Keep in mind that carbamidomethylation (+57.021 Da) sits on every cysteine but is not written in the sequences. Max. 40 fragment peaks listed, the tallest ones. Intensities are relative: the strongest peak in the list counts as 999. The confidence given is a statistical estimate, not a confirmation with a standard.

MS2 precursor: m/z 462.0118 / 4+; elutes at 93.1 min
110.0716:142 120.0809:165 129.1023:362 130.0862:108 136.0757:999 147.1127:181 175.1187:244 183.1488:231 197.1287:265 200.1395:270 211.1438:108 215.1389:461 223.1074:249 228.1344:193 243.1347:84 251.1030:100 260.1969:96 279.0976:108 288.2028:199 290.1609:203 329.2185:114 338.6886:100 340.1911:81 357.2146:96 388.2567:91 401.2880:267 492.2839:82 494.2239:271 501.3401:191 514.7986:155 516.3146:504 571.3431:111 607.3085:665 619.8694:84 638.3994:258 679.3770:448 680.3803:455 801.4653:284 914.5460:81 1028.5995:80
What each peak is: [(147.1127, "y1"), (260.1969, "y2"), (388.2567, "y3"), (501.3401, "y4"), (638.3994, "y5"), (801.4653, "y6"), (914.5460, "y7"), (1028.5995, "y8"), (514.7986, "y8(2+)"), (571.3431, "y9(2+)"), (619.8694, "y10(2+)"), (251.1030, "b2"), (494.2239, "b4"), (607.3085, "b5"), (129.1023, "y1-H2O"), (130.0862, "y1-NH3"), (223.1074, "a2"), (183.1488, "internal LP-CO"), (200.1395, "internal LN-CO"), (211.1438, "internal LP"), (228.1344, "internal LN"), (357.2146, "internal KDL"), (110.0716, "imm(H)"), (136.0757, "imm(Y)")]
Rank 1: SYKDLPLNLYHIQLK
Estimated probability: 99%
Other contenders: none
Molecular formula: C87H137N21O23 | Calculated monoisotopic mass: 1844.0196 Da | Mass error: -0.8 ppm | Backbone bonds with an ion: 12 of 14 | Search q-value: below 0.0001 | Precursor neutral mass: 1844.018 Da

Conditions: Digestion protease: trypsin. Fragment spectra were generated by HCD and measured on Orbitrap Exploris 480.